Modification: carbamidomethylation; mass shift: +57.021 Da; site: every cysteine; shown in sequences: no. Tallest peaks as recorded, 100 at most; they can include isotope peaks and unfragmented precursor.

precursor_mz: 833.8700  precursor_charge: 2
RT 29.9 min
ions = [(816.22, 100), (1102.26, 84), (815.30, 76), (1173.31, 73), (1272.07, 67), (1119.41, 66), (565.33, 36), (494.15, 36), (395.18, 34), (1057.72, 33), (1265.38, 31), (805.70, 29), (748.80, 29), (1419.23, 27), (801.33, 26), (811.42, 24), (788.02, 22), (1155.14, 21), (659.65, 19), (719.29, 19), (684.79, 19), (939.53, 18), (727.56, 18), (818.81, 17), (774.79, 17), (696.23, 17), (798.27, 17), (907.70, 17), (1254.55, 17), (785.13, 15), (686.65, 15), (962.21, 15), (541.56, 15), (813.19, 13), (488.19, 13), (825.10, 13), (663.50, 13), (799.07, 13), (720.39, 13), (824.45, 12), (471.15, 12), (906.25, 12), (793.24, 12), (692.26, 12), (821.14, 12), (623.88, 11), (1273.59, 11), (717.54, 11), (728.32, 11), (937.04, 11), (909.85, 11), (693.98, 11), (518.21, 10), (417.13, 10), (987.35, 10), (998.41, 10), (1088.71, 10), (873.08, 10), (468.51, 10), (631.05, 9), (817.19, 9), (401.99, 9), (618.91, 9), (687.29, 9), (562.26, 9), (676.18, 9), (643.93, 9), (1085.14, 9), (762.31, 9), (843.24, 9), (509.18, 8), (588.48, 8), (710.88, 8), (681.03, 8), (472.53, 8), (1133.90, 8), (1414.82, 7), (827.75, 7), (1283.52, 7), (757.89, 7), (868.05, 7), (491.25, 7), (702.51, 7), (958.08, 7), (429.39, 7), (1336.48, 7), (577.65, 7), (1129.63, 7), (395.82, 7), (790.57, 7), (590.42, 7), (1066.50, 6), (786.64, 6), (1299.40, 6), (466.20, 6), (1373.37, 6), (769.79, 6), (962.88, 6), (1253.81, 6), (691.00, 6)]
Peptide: GICAYYDQMAVM(+15.99)TK (confident)
Precursor mass error: +3.2 ppm; Backbone bonds with an ion: 7 of 13; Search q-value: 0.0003; Protein match: Methylmalonyl-CoA mutase (Amuc_1984, B2UNS9); Species: Akkermansia muciniphila; Measured neutral mass: 1665.725 Da
Matched peaks: 395.18 (y_3) | 494.15 (y_4) | 696.23 (y_6) | 1265.38 (y_10) | 1336.48 (y_11) | 748.80 (y_12 2+) | 401.99 (b_4) | 843.24 (b_7) | 1173.31 (b_10) | 565.33 (y_5 or b_5) | 1102.26 (y_9 or b_9)

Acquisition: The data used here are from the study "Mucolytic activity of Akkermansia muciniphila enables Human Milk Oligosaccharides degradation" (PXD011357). The origin of the sample is Akkermansia muciniphila ATCC BAA-835. Conditions of this sample: strain: Muc T (ATCC BAA-835); material: cells; genotype: wild type; medium: basal medium with 0.5% purified mucin; time: 15 h. Digestion of the proteins employed trypsin. Fragment spectra were generated by CID and measured on LTQ Orbitrap. Expect fragment mass errors of up to 0.5 m/z.